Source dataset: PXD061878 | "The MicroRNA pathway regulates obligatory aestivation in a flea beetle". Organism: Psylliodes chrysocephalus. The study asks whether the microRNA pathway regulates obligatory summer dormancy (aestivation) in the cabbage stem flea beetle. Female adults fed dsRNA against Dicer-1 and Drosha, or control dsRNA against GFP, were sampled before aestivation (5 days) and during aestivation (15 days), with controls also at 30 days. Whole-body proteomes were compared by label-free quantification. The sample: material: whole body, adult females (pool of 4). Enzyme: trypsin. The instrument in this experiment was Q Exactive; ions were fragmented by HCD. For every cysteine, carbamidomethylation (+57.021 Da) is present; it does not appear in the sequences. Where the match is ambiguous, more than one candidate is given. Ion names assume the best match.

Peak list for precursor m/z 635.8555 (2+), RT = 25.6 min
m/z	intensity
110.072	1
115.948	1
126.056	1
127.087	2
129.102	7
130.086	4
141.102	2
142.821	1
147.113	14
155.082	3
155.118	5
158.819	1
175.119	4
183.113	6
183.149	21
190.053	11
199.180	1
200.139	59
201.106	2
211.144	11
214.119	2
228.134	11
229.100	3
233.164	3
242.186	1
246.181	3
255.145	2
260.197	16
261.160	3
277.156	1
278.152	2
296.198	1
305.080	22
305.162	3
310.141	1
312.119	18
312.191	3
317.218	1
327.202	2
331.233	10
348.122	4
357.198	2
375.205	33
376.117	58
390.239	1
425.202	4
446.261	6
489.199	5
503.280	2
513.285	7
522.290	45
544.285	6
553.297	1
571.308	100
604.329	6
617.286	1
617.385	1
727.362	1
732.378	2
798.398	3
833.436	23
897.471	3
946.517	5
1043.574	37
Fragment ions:
ion	m/z
y1+	147.11
y2+	246.18
y3+	317.22
y4+	446.26
y5+	503.28
y6+	604.33
y8+	833.44
y9+	946.52
y10+	1043.57
y10++	522.29
b2+	228.13
y1-H2O+	129.10
y1-NH3+	130.09
y10-H2O++	513.29
a2+	200.14
internal PIT	312.19
Sequences that fit:
1. NIPITQTGEAVK [99%]
Mods: none; Mass error: +2.8 ppm; Share of listed intensity explained: 38%; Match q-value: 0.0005; Order not shown by the fragments: N1-I2, T5-Q6